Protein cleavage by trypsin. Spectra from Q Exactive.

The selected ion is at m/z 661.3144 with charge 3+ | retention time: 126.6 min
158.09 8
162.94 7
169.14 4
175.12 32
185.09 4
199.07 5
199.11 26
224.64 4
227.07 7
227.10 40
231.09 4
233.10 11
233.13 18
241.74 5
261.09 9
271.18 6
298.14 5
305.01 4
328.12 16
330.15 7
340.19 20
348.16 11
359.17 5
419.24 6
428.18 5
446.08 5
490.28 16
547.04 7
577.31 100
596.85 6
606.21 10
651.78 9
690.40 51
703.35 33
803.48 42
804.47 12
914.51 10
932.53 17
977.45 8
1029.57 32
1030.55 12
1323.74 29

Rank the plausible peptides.
MEDTEPYSPELLSAMIR - 99%

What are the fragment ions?
mz,ion
175.12,y1
419.24,y3
490.28,y4
577.31,y5
690.40,y6
803.48,y7
932.53,y8
1029.57,y9
261.09,b2
606.21,b5
158.09,y1-NH3
271.18,y2-NH3
914.51,y8-H2O
233.10,a2
185.09,int(SP)
199.11,int(EP-CO)
227.10,int(EP)
330.15,int(PYS-H2O)
340.19,int(PEL)
348.16,int(PYS)